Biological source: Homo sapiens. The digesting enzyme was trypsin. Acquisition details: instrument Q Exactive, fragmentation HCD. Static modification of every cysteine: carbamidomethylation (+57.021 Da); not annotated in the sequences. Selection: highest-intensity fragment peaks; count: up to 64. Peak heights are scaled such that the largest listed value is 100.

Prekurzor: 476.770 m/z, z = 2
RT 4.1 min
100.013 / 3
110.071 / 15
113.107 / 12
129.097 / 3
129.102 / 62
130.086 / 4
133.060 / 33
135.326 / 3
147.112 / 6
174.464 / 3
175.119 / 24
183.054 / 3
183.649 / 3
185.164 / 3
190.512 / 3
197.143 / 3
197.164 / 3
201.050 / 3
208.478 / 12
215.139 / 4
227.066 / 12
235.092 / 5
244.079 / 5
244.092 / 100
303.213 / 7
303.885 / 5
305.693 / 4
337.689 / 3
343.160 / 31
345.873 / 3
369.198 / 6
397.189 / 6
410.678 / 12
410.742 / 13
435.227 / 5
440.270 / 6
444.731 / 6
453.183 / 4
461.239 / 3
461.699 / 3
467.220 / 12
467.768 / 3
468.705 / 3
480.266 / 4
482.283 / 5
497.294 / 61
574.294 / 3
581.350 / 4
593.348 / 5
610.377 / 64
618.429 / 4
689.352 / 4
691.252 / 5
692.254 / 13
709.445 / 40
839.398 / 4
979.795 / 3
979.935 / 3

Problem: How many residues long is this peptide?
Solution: The peptide is 8 residues long.

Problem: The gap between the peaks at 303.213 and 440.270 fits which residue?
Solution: The step is 137.057; histidine (H) has residue mass 137.059 and matches it.

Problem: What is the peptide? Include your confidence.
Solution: DQVIGHRK (confidence 99%)

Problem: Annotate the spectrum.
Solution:
110.071	immonium H
129.102	y1-H2O
130.086	y1-NH3
147.112	y1
227.066	b2-NH3
244.092	b2
303.213	y2
305.693	y5++
343.160	b3
410.742	y7-NH3++
440.270	y3
467.768	parent-H2O++
480.266	y4-NH3
497.294	y4
593.348	y5-NH3
610.377	y5
709.445	y6

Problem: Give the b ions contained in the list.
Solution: b2 and b3.

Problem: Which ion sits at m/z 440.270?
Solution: Assignment for m/z 440.270: y3, i.e. the last 3 residues (HRK), charge 1+.

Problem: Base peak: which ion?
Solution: The m/z 244.092 peak is b2, meaning the first 2 residues (DQ), charge 1+.

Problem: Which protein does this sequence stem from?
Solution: SURP and G-patch domain-containing protein 2 (SUGP2, Q8IX01), residues 120 to 127.